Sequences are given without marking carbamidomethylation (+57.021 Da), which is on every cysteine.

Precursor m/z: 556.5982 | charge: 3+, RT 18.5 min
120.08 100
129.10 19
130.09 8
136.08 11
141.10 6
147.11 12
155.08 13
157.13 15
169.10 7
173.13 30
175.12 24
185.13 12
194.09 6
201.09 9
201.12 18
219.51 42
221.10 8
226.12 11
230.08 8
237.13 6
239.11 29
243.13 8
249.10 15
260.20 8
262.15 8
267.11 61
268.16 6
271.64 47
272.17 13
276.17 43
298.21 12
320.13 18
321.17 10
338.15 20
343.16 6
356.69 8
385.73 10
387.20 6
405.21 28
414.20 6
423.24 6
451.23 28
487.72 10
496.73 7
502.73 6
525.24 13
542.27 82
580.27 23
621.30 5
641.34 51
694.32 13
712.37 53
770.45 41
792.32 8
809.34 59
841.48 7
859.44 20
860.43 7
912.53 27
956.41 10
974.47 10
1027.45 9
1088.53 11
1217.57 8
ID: HEALENDFAVHETR
Confidence: 0.99
Calculated monoisotopic mass: 1666.7699 Da
Precursor error: +1.7 ppm
Cleavages seen: 12 of 13
Precursor neutral mass: 1666.773 Da
Residues whose order the peaks leave open: H1-E2
Identified fragments: 120.08 -> immonium F, 157.13 -> int. AL-CO, 175.12 -> y1, 185.13 -> int. AL, 201.09 -> int. EA, 226.12 -> b4²⁺, 230.08 -> int. ND, 237.13 -> int. VH, 239.11 -> a2, 243.13 -> int. LE, 249.10 -> b2-H2O, 267.11 -> b2, 271.64 -> y4²⁺, 276.17 -> y2, 320.13 -> b3-H2O, 321.17 -> y5²⁺, 338.15 -> b3, 356.69 -> y6²⁺, 387.20 -> y3-H2O, 405.21 -> y3, 423.24 -> a4, 451.23 -> b4, 525.24 -> y4-NH3, 542.27 -> y4, 580.27 -> b5, 641.34 -> y5, 694.32 -> b6, 712.37 -> y6, 792.32 -> b7-NH3, 809.34 -> b7, 859.44 -> y7, 956.41 -> b8, 974.47 -> y8, 1027.45 -> b9, 1217.57 -> y10

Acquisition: Peptides were produced with trypsin as the protease. The instrument was Q Exactive HF, and the fragmentation method was HCD.